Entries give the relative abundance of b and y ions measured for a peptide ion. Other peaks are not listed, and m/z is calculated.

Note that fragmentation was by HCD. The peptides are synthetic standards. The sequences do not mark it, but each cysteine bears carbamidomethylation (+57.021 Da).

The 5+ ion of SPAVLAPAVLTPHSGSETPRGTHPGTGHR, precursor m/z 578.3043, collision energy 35
175.119|54.9 "y1"
185.092|60.4 "b2"
256.129|95.0 "b3"
264.138|3.9 "y5++"
312.178|3.4 "y2"
312.664|33.5 "y6++"
355.198|22.6 "b4"
468.282|8.4 "b5"
470.247|12.2 "y4"
527.268|24.4 "y5"
539.319|5.4 "b6"
545.265|5.6 "y16+++"
586.805|5.1 "y11++"
590.951|43.1 "y17+++"
623.302|36.0 "y18+++"
624.321|38.9 "y6"
627.864|16.8 "b13++"
637.329|12.2 "y12++"
656.984|5.2 "y19+++"
701.850|5.2 "y13++"
707.409|5.4 "b8"
745.366|12.2 "y14++"
751.381|6.3 "y22+++"
761.380|4.9 "y7"
773.877|30.1 "y15++"
783.732|4.2 "y23+++"
817.393|100.0 "y16++"
885.923|20.3 "y17++"
934.449|69.8 "y18++"
984.973|15.3 "y19++"
1041.515|15.0 "y20++"

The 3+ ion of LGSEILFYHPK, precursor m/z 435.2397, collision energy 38
147.113|14.5 "y1"
171.113|25.5 "b2"
191.116|1.0 "y3++"
244.166|100.0 "y2"
258.145|15.7 "b3"
272.648|1.0 "y4++"
346.182|1.1 "y5++"
381.224|33.5 "y3"
387.187|36.9 "b4"
402.724|0.4 "y6++"
500.271|5.9 "b5"
544.288|20.8 "y4"
579.303|0.4 "b10++"
613.356|0.4 "b6"
691.356|33.9 "y5"
804.440|21.0 "y6"
917.524|3.5 "y7"
1046.567|0.9 "y8"

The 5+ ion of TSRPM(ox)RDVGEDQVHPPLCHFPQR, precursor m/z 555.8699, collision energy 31
175.119|11.7 "y1"
189.087|1.5 "b2"
200.619|7.5 "y3++"
274.153|6.3 "y4++"
303.178|2.8 "y2"
342.682|5.3 "y5++"
345.188|1.7 "b3"
384.531|12.0 "y9+++"
400.230|100.0 "y3"
422.698|2.8 "y6++"
430.217|6.4 "y10+++"
430.706|2.4 "b7++"
479.240|1.6 "y7++"
527.766|14.3 "y8++"
542.255|21.1 "b14+++"
547.299|29.8 "y4"
573.272|3.5 "b10++"
574.606|3.3 "b15+++"
576.293|52.9 "y9++"
606.290|4.2 "y15+++"
630.786|16.0 "b11++"
639.313|6.7 "y16+++"
644.651|11.3 "b17+++"
644.822|6.7 "y10++"
677.655|2.5 "y17+++"
684.358|10.1 "y5"
694.815|15.3 "b12++"
697.995|24.0 "b18+++"
743.681|8.5 "b19+++"
744.349|27.2 "b13++"
812.878|14.1 "b14++"
1054.525|2.0 "y8"

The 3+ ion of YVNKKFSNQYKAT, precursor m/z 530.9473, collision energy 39
120.066|100.0 "y1"
191.103|32.6 "y2"
263.139|59.7 "b2"
319.198|54.0 "y3"
377.182|11.9 "b3"
434.240|4.5 "b7++"
482.261|26.5 "y4"
491.261|15.1 "b8++"
505.277|5.7 "b4"
543.783|5.7 "y9++"
555.291|13.5 "b9++"
607.830|6.0 "y10++"
610.320|4.9 "y5"
633.372|5.2 "b5"
636.822|4.6 "b10++"
664.852|15.5 "y11++"
714.386|3.3 "y12++"
724.362|6.2 "y6"
736.388|8.9 "b12++"
780.440|4.9 "b6"
811.394|13.5 "y7"
867.472|4.5 "b7"
958.463|21.6 "y8"
1086.558|14.2 "y9"
1109.574|9.2 "b9"

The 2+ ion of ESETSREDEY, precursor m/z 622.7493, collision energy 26
182.081|100.0 "y1"
217.082|12.6 "b2"
532.212|17.6 "b9++"
711.294|14.2 "y5"
798.326|29.1 "y6"
899.374|54.2 "y7"
1028.417|42.3 "y8"
1063.417|36.4 "b9"

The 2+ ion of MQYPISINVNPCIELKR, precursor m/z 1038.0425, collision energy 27
175.119|30.6 "y1"
260.106|100.0 "b2"
303.214|5.1 "y2"
416.298|8.9 "y3"
423.170|56.6 "b3"
520.222|7.2 "b4"
545.341|18.4 "y4"
633.307|17.8 "b5"
720.339|5.8 "b6"
721.893|6.2 "y12++"
818.455|6.0 "y6"
826.961|86.7 "y14++"
833.423|8.7 "b7"
908.493|28.7 "y15++"
915.508|65.1 "y7"
1029.551|66.3 "y8"
1046.534|6.8 "b9"
1128.619|8.2 "y9"
1160.577|7.1 "b10"
1242.662|47.6 "y10"
1442.778|17.7 "y12"

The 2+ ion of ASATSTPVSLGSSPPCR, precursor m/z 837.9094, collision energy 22
159.076|0.4 "b2"
175.119|1.8 "y1"
230.114|0.7 "b3"
331.161|11.7 "b4"
418.193|3.6 "b5"
432.202|3.1 "y3"
519.241|14.1 "b6"
529.255|44.4 "y4"
530.266|4.2 "y10++"
578.793|10.8 "y11++"
616.287|10.7 "y5"
616.294|10.7 "b7"
629.316|6.6 "y12++"
672.832|0.8 "y13++"
703.319|5.2 "y6"
715.362|4.8 "b8"
723.356|7.5 "y14++"
758.875|4.5 "y15++"
760.341|30.5 "y7"
802.391|2.7 "y16++"
802.394|2.7 "b9"
873.425|8.4 "y8"
915.478|5.4 "b10"
960.457|19.6 "y9"
972.500|2.2 "b11"
1059.525|5.4 "y10"
1059.532|5.4 "b12"
1146.564|10.3 "b13"
1156.578|100.0 "y11"
1243.616|0.6 "b14"
1257.626|13.3 "y12"
1344.658|9.5 "y13"
1445.705|1.4 "y14"

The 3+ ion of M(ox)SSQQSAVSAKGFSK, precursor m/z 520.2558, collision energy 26
147.113|5.7 "y1"
234.145|3.2 "y2"
235.075|32.7 "b2"
319.187|1.0 "y6++"
322.107|3.1 "b3"
362.703|19.8 "y7++"
381.213|1.1 "y3"
412.237|10.7 "y8++"
438.235|7.4 "y4"
447.756|12.3 "y9++"
450.165|4.6 "b4"
491.272|40.7 "y10++"
555.301|43.7 "y11++"
566.330|5.8 "y5"
578.224|3.5 "b5"
619.330|20.8 "y12++"
637.367|8.4 "y6"
662.846|100.0 "y13++"
665.256|3.2 "b6"
706.362|55.9 "y14++"
724.399|38.0 "y7"
736.293|10.3 "b7"
823.467|17.9 "y8"
835.361|2.0 "b8"
894.504|6.1 "y9"
981.536|7.4 "y10"
1109.595|2.6 "y11"

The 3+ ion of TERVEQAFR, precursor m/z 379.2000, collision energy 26
161.597|0.6 "y2++"
175.119|20.3 "y1"
194.103|2.3 "b3++"
197.116|1.6 "y3++"
231.098|6.1 "b2"
243.637|1.9 "b4++"
261.145|0.6 "y4++"
308.158|6.4 "b5++"
322.187|32.4 "y2"
325.666|0.1 "y5++"
372.188|2.6 "b6++"
387.199|12.9 "b3"
393.224|60.1 "y3"
407.706|0.5 "b7++"
453.251|59.3 "y7++"
486.267|14.0 "b4"
517.773|100.0 "y8++"
521.283|31.0 "y4"
615.310|26.8 "b5"
650.326|6.0 "y5"
743.368|4.3 "b6"
749.394|2.7 "y6"
814.405|0.4 "b7"

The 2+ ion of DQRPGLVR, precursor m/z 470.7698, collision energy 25
175.119|3.2 "y1"
244.093|0.6 "b2"
271.176|0.1 "y5++"
274.187|0.2 "y2"
334.180|0.1 "b6++"
349.227|0.9 "y6++"
383.714|0.1 "b7++"
400.194|1.5 "b3"
413.256|100.0 "y7++"
444.293|0.1 "y4"
541.346|3.8 "y5"
667.352|0.8 "b6"
766.421|2.3 "b7"

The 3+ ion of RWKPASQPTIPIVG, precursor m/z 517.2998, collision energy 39
175.108|100.0 "y2"
427.735|30.4 "b7++"
471.283|23.0 "b3"
476.262|29.9 "b8++"
526.785|73.8 "b9++"
583.327|50.8 "b10++"
639.373|18.1 "b5"
854.463|47.0 "b7"
951.516|17.5 "b8"
1165.648|14.4 "b10"

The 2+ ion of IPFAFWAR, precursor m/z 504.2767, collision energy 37
175.119|20.9 "y1"
211.144|8.0 "b2"
246.156|5.4 "y2"
290.156|1.3 "y4++"
358.213|1.6 "b3"
429.250|1.2 "b4"
432.235|15.2 "y3"
447.735|10.6 "y7++"
579.304|34.6 "y4"
650.341|98.7 "y5"
797.409|100.0 "y6"
894.462|31.2 "y7"

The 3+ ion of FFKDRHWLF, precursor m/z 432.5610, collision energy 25
166.086|100.0 "y1"
279.170|9.6 "y2"
295.144|4.7 "b2"
379.708|1.5 "y5++"
416.217|16.5 "b6++"
437.222|1.6 "y6++"
465.250|1.6 "y3"
501.269|40.0 "y7++"
509.256|49.1 "b7++"
538.266|2.9 "b4"
565.798|87.5 "b8++"
574.804|55.9 "y8++"
694.367|2.0 "b5"
831.426|6.1 "b6"
873.437|2.2 "y6"
1001.532|2.8 "y7"

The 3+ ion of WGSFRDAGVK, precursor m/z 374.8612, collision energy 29
147.113|95.4 "y1"
246.181|7.9 "y2"
303.203|8.3 "y3"
374.240|38.1 "y4"
396.722|7.3 "y7++"
440.238|12.5 "y8++"
468.749|100.0 "y9++"
489.267|3.8 "y5"
645.368|2.9 "y6"
792.436|2.8 "y7"